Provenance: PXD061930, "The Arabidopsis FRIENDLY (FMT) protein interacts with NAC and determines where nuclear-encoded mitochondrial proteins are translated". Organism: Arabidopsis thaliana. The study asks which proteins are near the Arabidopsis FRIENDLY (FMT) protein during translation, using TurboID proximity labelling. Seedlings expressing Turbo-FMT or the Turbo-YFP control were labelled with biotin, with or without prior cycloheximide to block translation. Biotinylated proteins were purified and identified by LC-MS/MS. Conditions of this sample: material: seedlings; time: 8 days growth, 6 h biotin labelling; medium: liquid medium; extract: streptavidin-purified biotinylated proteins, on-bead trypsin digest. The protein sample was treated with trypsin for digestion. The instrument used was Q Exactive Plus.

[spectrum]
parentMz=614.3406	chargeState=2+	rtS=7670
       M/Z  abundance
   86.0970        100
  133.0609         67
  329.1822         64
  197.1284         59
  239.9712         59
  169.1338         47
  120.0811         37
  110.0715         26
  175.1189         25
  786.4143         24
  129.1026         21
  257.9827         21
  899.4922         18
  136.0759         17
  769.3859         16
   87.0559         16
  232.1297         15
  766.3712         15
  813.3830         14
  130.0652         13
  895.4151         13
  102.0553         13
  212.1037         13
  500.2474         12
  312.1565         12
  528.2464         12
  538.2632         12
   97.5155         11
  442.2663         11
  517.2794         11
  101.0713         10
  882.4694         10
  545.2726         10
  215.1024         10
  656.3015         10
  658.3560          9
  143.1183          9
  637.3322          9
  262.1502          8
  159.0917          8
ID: LGPNYLQLPVN, probability 99%
Mods: none; Elemental formula: C57H90N14O16; Theoretical neutral mass: 1226.6659 Da; Error: +0.6 ppm; Explained intensity: 63%; Cleavages seen: 6 of 10; Measured neutral mass: 1226.667 Da; Residues the ladder does not order: L1-Y5
Identified fragments: Imm-L/I 86.0970, y1 133.0609, y3 329.1822, int(PV) 197.1284, int(PV-CO) 169.1338, b7 786.4143, b8 899.4922, Imm-Y 136.0759, b7-NH3 769.3859, Imm-N 87.0559, y2 232.1297, int(PN) 212.1037, y3-NH3 312.1565, b5-NH3 528.2464, y4 442.2663, a5 517.2794, Imm-Q 101.0713, b8-NH3 882.4694, b5 545.2726, y2-NH3 215.1024, b6 658.3560, a2 143.1183